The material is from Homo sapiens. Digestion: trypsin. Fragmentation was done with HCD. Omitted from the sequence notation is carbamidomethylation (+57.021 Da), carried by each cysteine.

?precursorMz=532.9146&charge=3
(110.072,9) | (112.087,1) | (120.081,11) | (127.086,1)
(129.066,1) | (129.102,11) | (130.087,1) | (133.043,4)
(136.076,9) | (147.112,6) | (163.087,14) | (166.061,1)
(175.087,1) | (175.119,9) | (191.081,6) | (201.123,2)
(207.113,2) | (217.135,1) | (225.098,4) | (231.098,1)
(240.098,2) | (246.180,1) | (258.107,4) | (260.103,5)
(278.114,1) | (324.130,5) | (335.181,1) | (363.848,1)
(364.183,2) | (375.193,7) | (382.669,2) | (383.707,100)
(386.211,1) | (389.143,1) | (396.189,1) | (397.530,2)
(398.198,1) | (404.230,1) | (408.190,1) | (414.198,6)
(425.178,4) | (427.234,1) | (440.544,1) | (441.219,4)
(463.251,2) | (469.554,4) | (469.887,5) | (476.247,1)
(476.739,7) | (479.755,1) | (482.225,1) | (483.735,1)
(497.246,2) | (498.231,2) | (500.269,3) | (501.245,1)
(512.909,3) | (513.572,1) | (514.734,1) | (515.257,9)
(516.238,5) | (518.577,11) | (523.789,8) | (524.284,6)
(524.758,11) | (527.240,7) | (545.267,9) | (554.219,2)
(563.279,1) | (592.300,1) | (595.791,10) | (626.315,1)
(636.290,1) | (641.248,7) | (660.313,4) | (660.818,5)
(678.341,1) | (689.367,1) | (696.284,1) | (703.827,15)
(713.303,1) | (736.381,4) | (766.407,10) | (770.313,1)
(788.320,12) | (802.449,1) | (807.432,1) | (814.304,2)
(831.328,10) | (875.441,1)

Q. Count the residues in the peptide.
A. Number of residues: 13.

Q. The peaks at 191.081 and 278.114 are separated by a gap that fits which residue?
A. A gap of 87.033 fits serine (S), residue mass 87.032.

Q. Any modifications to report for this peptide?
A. Yes (carbamylation on the N-terminus).

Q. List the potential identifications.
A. [Carbamyl]-FSETHADPHNSRR
ID confidence: 0.99

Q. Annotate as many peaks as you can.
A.
  175.119 y1
  335.181 y5(2+)
  766.407 y6
  383.707 y6(2+)
  441.219 y7(2+)
  476.739 y8(2+)
  545.267 y9(2+)
  595.791 y10(2+)
  397.530 y10(3+)
  660.313 y11(2+)
  440.544 y11(3+)
  703.827 y12(2+)
  469.554 y12(3+)
  191.081 b1
  278.114 b2
  831.328 b7
  375.193 y6-NH3(2+)
  260.103 b2-H2O
  389.143 b3-H2O
  163.087 a1
  527.240 precursor-NH3(3+)
  231.098 internal ET
  324.130 internal HAD
  425.178 internal THAD
  110.072 immonium H
  112.087 immonium R-NH3
  120.081 immonium F
  469.887 y12(3+) iso1
  660.818 y11(2+) iso1